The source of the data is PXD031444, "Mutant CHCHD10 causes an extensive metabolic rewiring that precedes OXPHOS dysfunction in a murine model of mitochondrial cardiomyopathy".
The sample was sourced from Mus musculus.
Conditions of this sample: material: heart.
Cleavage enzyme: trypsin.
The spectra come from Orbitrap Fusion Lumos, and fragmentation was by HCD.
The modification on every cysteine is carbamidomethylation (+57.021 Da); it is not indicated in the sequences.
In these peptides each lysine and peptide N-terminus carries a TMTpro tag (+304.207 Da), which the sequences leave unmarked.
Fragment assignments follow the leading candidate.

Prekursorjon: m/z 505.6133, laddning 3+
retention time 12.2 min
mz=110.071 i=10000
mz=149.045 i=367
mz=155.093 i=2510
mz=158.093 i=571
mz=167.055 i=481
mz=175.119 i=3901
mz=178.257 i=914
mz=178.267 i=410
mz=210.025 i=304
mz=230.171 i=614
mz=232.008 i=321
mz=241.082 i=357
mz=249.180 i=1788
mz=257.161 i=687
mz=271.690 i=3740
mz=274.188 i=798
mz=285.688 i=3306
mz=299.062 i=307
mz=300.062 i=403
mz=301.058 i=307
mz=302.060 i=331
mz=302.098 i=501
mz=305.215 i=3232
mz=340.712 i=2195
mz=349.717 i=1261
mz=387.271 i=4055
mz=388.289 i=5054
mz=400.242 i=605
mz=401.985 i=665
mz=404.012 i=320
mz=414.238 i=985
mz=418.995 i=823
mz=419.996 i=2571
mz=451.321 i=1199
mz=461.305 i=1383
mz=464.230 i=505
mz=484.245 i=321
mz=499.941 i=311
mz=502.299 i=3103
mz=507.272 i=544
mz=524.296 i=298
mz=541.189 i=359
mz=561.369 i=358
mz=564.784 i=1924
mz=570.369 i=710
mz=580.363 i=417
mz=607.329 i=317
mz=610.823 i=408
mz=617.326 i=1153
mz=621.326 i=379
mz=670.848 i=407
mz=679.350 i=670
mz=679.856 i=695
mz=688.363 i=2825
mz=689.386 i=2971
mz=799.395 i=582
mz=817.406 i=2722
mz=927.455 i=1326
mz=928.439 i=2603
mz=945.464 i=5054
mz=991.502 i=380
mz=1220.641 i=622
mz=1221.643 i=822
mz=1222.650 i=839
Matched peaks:
175.12,y1+ +R
274.19,y2+ +V
387.27,y3+ +L
502.30,y4+ +D
617.33,y5+ +D
564.78,b6++
621.33,b7++ +L
158.09,y1-NH3+
257.16,y2-NH3+
110.07,Imm-H
305.22,intact tag
Rank 1: HHRYDDLVR - 0.98
Modifications: only the fixed ones
Precursor neutral mass: 1513.818 Da
Residues whose order the peaks leave open: H1-Y4